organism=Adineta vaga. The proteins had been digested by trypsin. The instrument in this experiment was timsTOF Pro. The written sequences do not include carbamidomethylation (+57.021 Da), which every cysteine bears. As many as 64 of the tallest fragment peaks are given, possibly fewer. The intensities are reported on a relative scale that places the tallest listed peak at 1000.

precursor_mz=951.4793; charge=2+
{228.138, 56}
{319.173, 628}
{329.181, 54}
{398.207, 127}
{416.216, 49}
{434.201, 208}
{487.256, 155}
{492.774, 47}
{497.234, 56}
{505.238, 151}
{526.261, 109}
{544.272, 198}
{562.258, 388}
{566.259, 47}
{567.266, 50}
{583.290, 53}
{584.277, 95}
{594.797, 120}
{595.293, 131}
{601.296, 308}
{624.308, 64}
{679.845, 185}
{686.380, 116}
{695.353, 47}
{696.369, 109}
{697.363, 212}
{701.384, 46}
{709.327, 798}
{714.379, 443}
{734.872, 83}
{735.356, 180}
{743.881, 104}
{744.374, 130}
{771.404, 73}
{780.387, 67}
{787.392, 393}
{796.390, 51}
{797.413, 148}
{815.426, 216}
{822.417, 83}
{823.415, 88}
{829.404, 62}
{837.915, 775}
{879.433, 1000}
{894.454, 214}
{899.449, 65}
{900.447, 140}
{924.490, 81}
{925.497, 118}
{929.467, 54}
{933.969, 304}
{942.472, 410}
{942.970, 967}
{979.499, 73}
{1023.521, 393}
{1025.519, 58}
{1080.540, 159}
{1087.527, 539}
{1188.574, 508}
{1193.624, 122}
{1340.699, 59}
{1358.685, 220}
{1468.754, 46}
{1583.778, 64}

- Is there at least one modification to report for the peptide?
  No reportable modification.

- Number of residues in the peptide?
  The peptide has 19 residues.

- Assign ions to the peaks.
  319.173 = y3; 434.201 = y4; 505.238 = y5; 562.258 = y6; 709.327 = y7; 822.417 = y8; 879.433 = y9; 1087.527 = y11; 1188.574 = y12; 594.797 = y12^2; 1358.685 = y14; 679.845 = y14^2; 743.881 = y15^2; 787.392 = y16^2; 837.915 = y17^2; 894.454 = y18^2; 228.138 = b2; 329.181 = b3; 416.216 = b4; 544.272 = b5; 601.296 = b6; 714.379 = b7; 815.426 = b8; 1023.521 = b10; 1080.540 = b11; 1193.624 = b12; 1340.699 = b13; 1468.754 = b15; 734.872 = b15^2; 1583.778 = b16; 735.356 = y15-NH3^2; 829.404 = y17-NH3^2; 398.207 = b4-H2O; 526.261 = b5-H2O; 583.290 = b6-H2O; 584.277 = b6-NH3; 696.369 = b7-H2O; 797.413 = b8-H2O; 686.380 = a7; 942.472 = p-H2O^2; 942.970 = p-NH3^2; 595.293 = y12^2 iso1; 823.415 = y8 iso1

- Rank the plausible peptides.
  NLTSQGITHAGIFGADGSR (prob. 99%)

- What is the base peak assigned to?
  The ion y9 accounts for m/z 879.433: the last 9 residues (GIFGADGSR), charge 1+.